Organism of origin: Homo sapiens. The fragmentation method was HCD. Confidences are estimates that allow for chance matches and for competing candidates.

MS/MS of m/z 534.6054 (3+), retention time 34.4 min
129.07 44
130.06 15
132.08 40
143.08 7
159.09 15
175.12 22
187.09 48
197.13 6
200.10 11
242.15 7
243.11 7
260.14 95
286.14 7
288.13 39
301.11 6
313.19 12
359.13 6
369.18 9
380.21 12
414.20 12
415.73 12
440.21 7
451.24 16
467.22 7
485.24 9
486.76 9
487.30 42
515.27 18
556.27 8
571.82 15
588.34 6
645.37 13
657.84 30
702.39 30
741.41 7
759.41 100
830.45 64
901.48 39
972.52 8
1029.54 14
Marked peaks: 487.30 is y5+; 588.34 is y6+ +T; 645.37 is y7+ +G; 702.39 is y8+ +G; 759.41 is y9+ +G; 380.21 is y9++; 830.45 is y10+ +A; 415.73 is y10++; 901.48 is y11+ +A; 451.24 is y11++; 972.52 is y12+ +A; 486.76 is y12++; 1029.54 is y13+ +G; 515.27 is y13++; 571.82 is y14++ +L; 657.84 is y16++ +GD; 288.13 is b2+ +TW; 741.41 is y9-H2O+; 260.14 is a2+; 129.07 is internal GA; 143.08 is internal AA; 200.10 is internal GAA; 243.11 is internal AGGG; 159.09 is imm(W)
Putative peptide: TWGDLGAAAGGGTPSKGV (very likely, 90%)
Modified residues: none | Molecular formula: C69H108N20O24 | Backbone bonds with an ion: 11 of 17 | Protein: cAMP-dependent protein kinase type II-beta regulatory subunit (PRKAR2B, P31323) | Position in protein: 57-74 | Species: Homo sapiens | Observed mass: 1600.794 Da | Stretches of unproven order: T1-W2, G3-D4, P14-V18